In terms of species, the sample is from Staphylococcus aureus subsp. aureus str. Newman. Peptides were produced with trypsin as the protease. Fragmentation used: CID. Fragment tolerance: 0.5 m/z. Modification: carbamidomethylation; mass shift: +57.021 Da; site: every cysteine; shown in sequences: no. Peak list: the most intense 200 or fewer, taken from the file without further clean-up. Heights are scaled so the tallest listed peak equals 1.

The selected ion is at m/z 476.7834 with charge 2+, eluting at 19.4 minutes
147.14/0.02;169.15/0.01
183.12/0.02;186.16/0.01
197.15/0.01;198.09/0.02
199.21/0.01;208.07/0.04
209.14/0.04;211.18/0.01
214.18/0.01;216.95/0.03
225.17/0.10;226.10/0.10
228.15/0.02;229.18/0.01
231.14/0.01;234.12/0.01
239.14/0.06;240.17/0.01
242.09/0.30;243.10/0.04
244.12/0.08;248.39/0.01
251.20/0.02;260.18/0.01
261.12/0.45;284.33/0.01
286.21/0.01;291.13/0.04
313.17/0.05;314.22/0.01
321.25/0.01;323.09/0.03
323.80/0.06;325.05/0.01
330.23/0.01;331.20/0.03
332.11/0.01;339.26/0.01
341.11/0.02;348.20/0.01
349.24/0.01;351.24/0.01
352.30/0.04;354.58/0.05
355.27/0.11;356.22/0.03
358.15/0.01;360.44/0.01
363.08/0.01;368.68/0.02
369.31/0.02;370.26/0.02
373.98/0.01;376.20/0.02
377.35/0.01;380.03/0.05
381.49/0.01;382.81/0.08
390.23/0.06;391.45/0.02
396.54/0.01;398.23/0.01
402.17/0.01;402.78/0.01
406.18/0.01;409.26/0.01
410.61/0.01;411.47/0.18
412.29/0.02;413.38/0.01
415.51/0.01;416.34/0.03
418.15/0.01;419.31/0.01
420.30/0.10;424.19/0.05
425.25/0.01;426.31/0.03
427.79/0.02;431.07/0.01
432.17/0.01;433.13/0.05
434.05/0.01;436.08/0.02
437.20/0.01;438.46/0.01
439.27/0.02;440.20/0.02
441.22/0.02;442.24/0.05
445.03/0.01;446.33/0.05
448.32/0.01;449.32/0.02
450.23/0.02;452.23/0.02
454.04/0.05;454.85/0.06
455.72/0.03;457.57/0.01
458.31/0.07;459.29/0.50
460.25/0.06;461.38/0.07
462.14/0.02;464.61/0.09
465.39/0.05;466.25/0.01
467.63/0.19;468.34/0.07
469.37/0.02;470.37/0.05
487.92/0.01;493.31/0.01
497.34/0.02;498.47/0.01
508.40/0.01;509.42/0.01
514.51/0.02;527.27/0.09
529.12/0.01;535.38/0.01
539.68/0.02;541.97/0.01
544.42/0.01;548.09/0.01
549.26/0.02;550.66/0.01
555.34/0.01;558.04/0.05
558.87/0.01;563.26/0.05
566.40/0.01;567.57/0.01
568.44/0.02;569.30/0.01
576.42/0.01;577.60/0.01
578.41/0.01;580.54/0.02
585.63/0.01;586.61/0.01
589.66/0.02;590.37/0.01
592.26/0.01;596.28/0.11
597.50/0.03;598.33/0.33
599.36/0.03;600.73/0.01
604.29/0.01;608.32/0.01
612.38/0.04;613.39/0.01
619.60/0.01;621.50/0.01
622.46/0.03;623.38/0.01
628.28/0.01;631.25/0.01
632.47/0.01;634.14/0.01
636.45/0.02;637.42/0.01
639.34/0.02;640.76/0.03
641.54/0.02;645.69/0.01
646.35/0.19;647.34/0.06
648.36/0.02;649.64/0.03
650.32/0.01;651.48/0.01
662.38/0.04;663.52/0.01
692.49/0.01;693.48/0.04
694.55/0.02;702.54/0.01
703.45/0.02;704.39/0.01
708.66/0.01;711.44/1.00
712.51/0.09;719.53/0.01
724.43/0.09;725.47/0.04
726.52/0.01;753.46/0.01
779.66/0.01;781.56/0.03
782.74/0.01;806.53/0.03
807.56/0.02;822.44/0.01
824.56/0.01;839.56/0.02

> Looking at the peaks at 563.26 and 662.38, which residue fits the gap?
Taking the difference yields 99.12, in agreement with valine (V), residue mass 99.07.

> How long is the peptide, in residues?
Length: 9 residues.

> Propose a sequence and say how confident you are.
LQLAHVGSK
Est. probability: 99%

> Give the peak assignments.
291.13 is y3; 390.23 is y4; 527.27 is y5; 598.33 is y6; 711.44 is y7; 420.30 is y8^2; 242.09 is b2; 355.27 is b3; 426.31 is b4; 563.26 is b5; 662.38 is b6; 806.53 is b8; 693.48 is y7-18; 411.47 is y8-18^2; 225.17 is b2-17; 467.63 is p-18^2; 599.36 is y6 isotope; 663.52 is b6 isotope; 694.55 is y7-18 isotope; 712.51 is y7 isotope

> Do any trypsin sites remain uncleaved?
None.